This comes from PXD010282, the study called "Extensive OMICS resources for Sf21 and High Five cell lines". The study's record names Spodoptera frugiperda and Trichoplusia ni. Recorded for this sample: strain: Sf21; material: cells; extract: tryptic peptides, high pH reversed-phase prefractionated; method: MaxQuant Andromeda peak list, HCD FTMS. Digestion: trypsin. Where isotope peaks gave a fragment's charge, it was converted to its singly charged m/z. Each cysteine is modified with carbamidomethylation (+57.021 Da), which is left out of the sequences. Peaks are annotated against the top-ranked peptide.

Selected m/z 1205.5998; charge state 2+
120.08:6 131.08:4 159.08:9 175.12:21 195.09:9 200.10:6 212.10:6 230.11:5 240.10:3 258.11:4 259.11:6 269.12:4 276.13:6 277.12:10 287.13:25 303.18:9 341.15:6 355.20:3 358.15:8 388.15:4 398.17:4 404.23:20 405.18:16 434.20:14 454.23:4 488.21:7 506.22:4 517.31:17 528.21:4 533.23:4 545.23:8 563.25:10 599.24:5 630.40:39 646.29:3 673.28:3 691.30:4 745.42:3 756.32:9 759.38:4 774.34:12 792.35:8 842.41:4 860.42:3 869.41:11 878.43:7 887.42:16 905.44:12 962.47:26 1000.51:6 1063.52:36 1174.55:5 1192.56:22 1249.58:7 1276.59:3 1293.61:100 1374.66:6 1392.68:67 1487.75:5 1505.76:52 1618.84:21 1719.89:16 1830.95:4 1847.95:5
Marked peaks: imm. F at 120.08, a2 at 131.08, b2 at 159.08, y1 at 175.12, int AQ at 200.10, int QT-18 at 212.10, int QT at 230.11, int EQ-18 at 240.10, int EQ at 258.11, int FE-18 at 259.11, b3-18 at 269.12, int QF at 276.13, int FE at 277.12, b3 at 287.13, y2 at 303.18, y3 at 404.23, int QFE at 405.18, b4 at 434.20, int FEQT at 506.22, y4 at 517.31, int QFEQ at 533.23, b5-18 at 545.23, b5 at 563.25, y5 at 630.40, b6 at 691.30, y6 at 745.42, b7-18 at 774.34, b7 at 792.35, b8-18 at 887.42, b8 at 905.44, y8 at 962.47, b9-18 at 1000.51, y9 at 1063.52, y10-18 at 1174.55, y10 at 1192.56, y11-17 at 1276.59, y11 at 1293.61, y12-18 at 1374.66, y12 at 1392.68, b14-18 at 1487.75, y14 at 1618.84, y15 at 1719.89, y16 at 1847.95
Candidate: SAQFEQTLLVTETGCDILTQR
Confidence: 0.98
PTMs: only the fixed ones
Elemental formula: C102H168N28O37S
Mass error: +0.2 ppm
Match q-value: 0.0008